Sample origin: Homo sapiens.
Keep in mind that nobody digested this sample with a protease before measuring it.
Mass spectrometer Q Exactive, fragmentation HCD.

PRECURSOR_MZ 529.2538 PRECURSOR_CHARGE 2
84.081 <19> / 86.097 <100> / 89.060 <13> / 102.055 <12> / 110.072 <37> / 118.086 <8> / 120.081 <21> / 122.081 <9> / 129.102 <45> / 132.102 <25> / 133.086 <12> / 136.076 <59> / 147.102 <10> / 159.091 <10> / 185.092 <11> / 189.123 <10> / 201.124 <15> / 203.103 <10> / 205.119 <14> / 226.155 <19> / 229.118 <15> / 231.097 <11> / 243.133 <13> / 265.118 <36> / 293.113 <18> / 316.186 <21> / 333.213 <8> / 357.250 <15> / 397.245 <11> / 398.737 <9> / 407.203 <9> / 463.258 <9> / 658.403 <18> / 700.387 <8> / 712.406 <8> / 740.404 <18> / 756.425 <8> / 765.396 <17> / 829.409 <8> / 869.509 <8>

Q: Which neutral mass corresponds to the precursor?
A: Taking the proton mass 1.00728 off the m/z and then multiplying by 2 gives 1056.493 Da.

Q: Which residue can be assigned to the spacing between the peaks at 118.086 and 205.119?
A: They sit 87.033 apart, and that matches serine (S) (residue mass 87.032).

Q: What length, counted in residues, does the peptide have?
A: 8 residues.

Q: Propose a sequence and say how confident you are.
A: YEWM[+15.9949]VKSV (prob. 0.98)

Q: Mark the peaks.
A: Imm-K-NH3 84.081 | Imm-E 102.055 | y1 118.086 | Imm-Y 136.076 | Imm-W 159.091 | y2 205.119 | a2 265.118 | b2 293.113 | y3-NH3 316.186 | y3 333.213 | y6 765.396

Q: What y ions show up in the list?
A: y1, y2, y3 and y6.

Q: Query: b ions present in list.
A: b2.

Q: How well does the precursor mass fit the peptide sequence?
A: The theoretical value, m/z 529.2548, yields a relative error of -1.9 ppm.

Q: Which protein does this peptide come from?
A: Forkhead box protein O1 (FOXO1, Q12778), residues 187 to 194.